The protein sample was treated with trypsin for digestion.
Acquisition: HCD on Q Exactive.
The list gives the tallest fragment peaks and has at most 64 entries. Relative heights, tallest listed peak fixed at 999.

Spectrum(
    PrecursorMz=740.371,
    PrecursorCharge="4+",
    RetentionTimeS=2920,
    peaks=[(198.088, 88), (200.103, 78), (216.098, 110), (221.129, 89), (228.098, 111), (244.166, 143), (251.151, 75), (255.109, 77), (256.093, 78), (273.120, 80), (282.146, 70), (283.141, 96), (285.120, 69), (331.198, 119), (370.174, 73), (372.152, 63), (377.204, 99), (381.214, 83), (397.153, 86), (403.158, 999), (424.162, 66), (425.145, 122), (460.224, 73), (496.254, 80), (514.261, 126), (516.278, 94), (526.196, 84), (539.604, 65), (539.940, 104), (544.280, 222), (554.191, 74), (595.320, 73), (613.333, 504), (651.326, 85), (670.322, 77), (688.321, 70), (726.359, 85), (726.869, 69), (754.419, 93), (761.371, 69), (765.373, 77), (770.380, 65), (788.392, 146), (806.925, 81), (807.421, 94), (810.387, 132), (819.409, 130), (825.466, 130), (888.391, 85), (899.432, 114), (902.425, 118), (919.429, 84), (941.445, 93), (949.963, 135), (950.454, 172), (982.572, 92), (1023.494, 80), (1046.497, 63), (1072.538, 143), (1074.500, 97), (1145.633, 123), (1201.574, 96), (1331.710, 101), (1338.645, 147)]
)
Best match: SSQSLVHSN(+0.98)GNTYLHWYLQKPGQSPK with an M+1 precursor, medium; else SSQSLVHSNGN(+0.98)TYLHWYLQKPGQSPK with an M+1 precursor, very low
Neutral mass: 2957.455 Da (M+1 peak)
Peak labels, assuming the first: y4-H2O^2+ = 221.13, y2 = 244.17, int. GNT-H2O = 255.11, int. GNT = 273.12, int. PGQ = 283.14, b3-H2O = 285.12, y3 = 331.20, int. PGQS = 370.17, b4-H2O = 372.15, y5 = 516.28, y6-H2O = 595.32, y6 = 613.33, y9 = 982.57, y10 = 1145.63, y11 = 1331.71